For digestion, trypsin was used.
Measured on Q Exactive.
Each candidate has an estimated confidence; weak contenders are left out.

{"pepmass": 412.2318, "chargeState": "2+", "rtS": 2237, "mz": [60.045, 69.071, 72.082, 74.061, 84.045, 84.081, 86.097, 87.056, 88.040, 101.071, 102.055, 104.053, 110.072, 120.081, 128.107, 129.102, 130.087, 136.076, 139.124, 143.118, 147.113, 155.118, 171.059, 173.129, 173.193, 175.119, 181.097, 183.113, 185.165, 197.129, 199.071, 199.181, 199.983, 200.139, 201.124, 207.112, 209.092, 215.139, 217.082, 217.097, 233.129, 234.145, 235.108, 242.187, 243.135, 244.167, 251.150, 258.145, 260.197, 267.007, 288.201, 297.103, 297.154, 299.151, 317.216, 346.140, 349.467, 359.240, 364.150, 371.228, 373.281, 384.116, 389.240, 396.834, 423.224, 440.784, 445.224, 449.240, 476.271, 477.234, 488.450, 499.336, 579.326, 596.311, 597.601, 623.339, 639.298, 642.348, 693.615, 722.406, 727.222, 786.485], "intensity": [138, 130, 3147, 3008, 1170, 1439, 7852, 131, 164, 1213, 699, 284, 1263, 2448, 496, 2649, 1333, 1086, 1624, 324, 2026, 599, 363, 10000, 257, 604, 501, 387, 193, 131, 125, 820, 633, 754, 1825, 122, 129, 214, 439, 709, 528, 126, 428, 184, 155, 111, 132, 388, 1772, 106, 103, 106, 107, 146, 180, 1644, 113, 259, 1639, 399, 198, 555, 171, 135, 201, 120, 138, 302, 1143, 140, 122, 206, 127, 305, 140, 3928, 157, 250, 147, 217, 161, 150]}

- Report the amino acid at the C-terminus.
  Lysine [K].

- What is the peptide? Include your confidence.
  TVFSEIK
ID confidence: very strong

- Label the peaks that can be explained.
  60.045 (immonium S); 72.082 (immonium V); 74.061 (a(1)); 84.045 (immonium E-H2O); 84.081 (immonium K-NH3); 86.097 (immonium L/I); 102.055 (immonium E); 120.081 (immonium F); 129.102 (y(1)-H2O); 130.087 (y(1)-NH3); 147.113 (y(1)); 173.129 (a(2)); 183.113 (b(2)-H2O); 199.071 (int. SE-H2O); 201.124 (b(2)); 207.112 (int. FS-CO); 215.139 (int. EI-CO); 217.082 (int. SE); 217.097 (int. FS-H2O); 235.108 (int. FS); 242.187 (y(2)-H2O); 243.135 (int. EI); 260.197 (y(2)); 346.140 (int. FSE-H2O); 364.150 (int. FSE); 371.228 (y(3)-H2O); 389.240 (y(3)); 476.271 (y(4)); 477.234 (int. FSEI); 623.339 (y(5)); 722.406 (y(6))

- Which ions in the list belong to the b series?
  b2.